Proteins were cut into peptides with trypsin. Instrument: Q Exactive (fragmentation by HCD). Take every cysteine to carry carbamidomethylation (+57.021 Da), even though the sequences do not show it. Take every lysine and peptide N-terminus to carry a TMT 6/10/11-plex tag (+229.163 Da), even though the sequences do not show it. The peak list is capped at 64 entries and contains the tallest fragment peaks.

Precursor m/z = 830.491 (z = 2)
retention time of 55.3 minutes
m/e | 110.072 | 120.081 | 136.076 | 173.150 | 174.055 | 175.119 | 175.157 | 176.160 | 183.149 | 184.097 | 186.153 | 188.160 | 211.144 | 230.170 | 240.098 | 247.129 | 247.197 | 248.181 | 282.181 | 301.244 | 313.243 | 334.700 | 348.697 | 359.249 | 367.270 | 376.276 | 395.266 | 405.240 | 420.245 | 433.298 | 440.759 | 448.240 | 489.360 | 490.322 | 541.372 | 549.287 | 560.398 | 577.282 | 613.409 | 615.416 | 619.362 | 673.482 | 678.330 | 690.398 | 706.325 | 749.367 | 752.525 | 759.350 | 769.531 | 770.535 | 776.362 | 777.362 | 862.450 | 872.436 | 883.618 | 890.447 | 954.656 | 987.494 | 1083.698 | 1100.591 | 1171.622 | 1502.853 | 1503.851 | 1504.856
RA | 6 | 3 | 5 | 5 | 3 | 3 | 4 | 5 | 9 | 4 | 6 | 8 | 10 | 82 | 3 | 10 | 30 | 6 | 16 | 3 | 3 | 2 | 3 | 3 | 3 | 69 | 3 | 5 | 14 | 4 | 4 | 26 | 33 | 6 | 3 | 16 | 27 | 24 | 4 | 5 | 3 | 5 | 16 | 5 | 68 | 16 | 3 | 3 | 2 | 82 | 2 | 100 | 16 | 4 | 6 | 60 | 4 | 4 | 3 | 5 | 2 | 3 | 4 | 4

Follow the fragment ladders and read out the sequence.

The precursor is at m/z 830.491, its charge is 2+, and its neutral mass is 1658.967 Da.

y ladder from the C-terminus, baseline water + proton = 19.018:
y1 376.276: +357.258 = K(+229.16)
y2 489.360: +113.084 = L/I
y3 560.398: +71.038 = A
y4 673.482: +113.084 = L/I
y5 770.535: +97.053 = P
y6 883.618: +113.083 = L/I
y7 954.656: +71.038 = A
y8 1083.698: +129.042 = E
Taking the last y ion from MH+ leaves 576.28 = a gap of unknown composition

Take a proton (1.007) as the start and read the b series from the N-terminus:
b? 448.240: +447.233 = possibly A + M(+15.99), or M + S, after taking off the terminal +229.16 (order not shown)
b? 577.282: +129.042 = E
b? 706.325: +129.043 = E
b? 777.362: +71.037 = A
b? 890.447: +113.085 = L/I
b? 987.494: +97.047 = P
b? 1100.591: +113.097 = L/I
b? 1171.622: +71.031 = A
Delta (MH+ - H2O - last b): 470.34 = possibly K(+229.16) + L/I (order not shown)

Result: (447.233 Da)EEALPLALK, incomplete where a mass is shown. I and L are not distinguished.

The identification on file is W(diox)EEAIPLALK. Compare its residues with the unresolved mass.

447.233: (tmt)-W(diox), 447.232 by calculation
Calculated mass 1658.965 Da; observed 1658.967 Da.

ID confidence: highly likely
Identified fragments: 376.276 (y1) | 489.360 (y2) | 560.398 (y3) | 673.482 (y4) | 770.535 (y5) | 883.618 (y6) | 954.656 (y7) | 1083.698 (y8) | 448.240 (b1) | 577.282 (b2) | 706.325 (b3) | 777.362 (b4) | 890.447 (b5) | 987.494 (b6) | 1100.591 (b7) | 1171.622 (b8) | 359.249 (y1-NH3) | 759.350 (b4-H2O) | 872.436 (b5-H2O) | 420.245 (a1) | 549.287 (a2) | 678.330 (a3) | 749.367 (a4) | 862.450 (a5) | 183.149 (int(IP-CO)) | 211.144 (int(IP)) | 282.181 (int(AIP)) | 395.266 (int(AIPL)) | 230.170 (intact tag)